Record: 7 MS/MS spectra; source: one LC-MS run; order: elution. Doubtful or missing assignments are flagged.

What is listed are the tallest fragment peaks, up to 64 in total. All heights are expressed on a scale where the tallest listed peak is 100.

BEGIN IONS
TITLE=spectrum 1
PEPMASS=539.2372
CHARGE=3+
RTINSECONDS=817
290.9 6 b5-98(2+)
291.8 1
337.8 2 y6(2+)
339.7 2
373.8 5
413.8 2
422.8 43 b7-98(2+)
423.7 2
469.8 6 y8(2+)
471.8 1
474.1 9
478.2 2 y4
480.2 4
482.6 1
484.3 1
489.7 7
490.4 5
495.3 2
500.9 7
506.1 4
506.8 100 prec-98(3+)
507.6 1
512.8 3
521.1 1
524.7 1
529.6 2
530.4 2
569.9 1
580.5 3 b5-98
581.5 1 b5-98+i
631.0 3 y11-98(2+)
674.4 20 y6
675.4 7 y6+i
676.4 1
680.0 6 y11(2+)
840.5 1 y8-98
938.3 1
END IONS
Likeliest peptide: TRPRS[Phospho]PS[Phospho]PVSSER
Assignment confidence: 0.80

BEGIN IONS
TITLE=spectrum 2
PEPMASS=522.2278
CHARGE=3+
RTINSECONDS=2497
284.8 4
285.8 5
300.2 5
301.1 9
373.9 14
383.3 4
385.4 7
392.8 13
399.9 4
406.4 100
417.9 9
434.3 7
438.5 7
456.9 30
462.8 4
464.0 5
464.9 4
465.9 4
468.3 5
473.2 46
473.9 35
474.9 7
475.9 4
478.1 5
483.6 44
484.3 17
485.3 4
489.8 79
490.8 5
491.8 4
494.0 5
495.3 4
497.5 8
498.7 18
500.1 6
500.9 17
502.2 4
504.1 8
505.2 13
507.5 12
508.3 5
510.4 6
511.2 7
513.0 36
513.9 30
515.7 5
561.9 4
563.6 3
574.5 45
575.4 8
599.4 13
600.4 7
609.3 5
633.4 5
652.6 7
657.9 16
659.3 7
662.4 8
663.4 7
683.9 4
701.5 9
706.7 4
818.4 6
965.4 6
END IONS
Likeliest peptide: unassigned

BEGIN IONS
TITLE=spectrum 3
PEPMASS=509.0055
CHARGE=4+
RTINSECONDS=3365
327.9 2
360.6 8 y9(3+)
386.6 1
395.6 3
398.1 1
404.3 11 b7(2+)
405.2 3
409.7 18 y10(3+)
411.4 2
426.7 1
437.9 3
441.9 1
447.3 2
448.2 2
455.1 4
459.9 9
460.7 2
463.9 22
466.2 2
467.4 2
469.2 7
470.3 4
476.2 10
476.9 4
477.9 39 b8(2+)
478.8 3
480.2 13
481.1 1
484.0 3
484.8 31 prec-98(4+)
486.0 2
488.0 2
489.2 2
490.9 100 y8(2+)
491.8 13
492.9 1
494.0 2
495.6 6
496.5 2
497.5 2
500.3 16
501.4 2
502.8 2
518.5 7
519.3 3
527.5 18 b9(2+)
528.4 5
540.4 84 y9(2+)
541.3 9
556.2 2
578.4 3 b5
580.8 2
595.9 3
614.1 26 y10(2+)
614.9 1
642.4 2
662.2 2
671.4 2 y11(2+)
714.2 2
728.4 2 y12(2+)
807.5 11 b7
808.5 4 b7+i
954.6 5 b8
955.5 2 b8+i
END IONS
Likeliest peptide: LHVVENDFVGRQS[Phospho]PVTR
Assignment confidence: 0.80
Other contenders: LHVVENDFVGRQSPVT[Phospho]R [0.05]
Localization is not certain.

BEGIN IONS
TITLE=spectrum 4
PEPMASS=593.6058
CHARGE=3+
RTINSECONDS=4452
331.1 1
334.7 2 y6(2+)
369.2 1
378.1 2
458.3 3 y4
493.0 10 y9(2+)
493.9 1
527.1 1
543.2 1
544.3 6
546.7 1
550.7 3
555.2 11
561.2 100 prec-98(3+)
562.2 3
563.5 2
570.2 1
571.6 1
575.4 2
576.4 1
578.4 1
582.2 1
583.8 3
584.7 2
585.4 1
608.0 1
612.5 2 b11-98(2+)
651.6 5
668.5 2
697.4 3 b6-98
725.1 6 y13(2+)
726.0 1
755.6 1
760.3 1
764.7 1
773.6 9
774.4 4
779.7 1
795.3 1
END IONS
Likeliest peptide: YS[Phospho]FSDDTKSPLSVPR
Assignment confidence: 0.85
Other contenders: YSFS[Phospho]DDTKSPLSVPR [0.10]
Localization is not certain.

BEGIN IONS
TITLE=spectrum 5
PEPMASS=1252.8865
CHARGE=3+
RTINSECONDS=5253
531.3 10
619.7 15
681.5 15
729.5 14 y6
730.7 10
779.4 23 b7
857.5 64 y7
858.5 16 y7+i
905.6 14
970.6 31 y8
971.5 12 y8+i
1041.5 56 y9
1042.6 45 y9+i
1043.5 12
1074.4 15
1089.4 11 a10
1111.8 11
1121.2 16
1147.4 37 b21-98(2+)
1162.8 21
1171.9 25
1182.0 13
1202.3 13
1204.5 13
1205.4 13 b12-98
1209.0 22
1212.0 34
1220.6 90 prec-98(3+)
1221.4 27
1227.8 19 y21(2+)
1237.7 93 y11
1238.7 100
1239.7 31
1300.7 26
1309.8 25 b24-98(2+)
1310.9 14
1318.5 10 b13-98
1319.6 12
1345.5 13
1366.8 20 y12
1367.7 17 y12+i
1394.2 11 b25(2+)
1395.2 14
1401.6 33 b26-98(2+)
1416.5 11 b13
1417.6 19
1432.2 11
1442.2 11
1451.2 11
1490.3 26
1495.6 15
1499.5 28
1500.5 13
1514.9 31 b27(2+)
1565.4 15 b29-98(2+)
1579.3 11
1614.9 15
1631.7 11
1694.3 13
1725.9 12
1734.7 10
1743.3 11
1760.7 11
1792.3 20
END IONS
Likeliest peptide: RGNNS[Phospho]AVGS[Phospho]NADLTIEEDEEEEPVALQQAQQVR
Assignment confidence: 0.85

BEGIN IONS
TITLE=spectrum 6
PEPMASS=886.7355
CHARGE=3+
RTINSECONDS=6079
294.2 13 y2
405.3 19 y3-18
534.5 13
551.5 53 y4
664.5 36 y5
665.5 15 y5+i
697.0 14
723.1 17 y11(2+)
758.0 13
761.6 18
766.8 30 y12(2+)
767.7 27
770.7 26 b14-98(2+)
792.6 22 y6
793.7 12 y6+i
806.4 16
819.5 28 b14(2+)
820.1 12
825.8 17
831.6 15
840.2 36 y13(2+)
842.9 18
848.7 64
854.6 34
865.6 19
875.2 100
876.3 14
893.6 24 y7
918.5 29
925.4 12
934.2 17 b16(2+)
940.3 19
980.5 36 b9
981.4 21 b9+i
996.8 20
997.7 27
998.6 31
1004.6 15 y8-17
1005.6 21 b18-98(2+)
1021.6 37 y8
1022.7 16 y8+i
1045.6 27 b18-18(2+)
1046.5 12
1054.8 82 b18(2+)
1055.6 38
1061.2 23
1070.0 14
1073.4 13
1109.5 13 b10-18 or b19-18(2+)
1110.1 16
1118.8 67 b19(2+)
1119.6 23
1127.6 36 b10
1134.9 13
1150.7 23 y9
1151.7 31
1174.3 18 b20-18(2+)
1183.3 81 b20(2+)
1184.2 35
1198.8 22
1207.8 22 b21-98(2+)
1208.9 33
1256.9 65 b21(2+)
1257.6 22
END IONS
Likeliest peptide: RIEGGSS[Phospho]NVFSM[Oxidation]FEQTQIQEFK
Assignment confidence: 0.50
Other contenders: RIEGGS[Phospho]SNVFSM[Oxidation]FEQTQIQEFK [0.45]
Localization is not certain.

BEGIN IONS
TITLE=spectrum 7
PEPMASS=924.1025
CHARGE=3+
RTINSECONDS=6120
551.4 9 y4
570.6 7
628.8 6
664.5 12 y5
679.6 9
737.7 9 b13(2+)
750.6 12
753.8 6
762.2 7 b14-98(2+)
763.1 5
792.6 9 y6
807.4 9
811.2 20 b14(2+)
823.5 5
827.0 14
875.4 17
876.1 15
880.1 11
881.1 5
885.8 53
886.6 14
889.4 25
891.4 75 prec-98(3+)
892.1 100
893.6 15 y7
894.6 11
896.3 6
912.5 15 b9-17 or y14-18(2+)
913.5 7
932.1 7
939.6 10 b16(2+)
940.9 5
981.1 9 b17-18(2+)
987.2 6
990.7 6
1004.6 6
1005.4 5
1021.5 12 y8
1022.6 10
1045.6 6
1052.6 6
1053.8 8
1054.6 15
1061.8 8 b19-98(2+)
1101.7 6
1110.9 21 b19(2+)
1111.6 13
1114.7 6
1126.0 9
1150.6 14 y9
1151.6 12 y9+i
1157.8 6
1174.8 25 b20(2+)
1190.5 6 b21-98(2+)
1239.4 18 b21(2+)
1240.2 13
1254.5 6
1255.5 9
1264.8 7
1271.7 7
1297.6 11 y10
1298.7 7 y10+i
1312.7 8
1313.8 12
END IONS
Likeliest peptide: KRIEGGSSNVFS[Phospho]MFEQTQIQEFK
Assignment confidence: 0.45
Other contenders: KRIEGGS[Phospho]SNVFSMFEQTQIQEFK [0.25]; KRIEGGSS[Phospho]NVFSMFEQTQIQEFK [0.20]
Localization is not certain.

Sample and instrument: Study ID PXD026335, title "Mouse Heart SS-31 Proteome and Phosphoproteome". Material from Mus musculus was analysed. Hearts ground in liquid nitrogen, lysed in 8 M urea, reduced, alkylated and trypsin-digested, then desalted on tC18. Phosphopeptides enriched by Fe-IMAC; nanoLC C18 90 min gradient on an Orbitrap Velos, top-20 CID data-dependent acquisition. Conditions of this sample: material: heart; extract: phosphopeptide enrichment (Fe-IMAC); method: LTQ Orbitrap Velos, CID ion trap MS/MS. Digestion was done with trypsin. Fragmentation mode: CID. Fragment masses are of low resolution, good to about 0.5 m/z.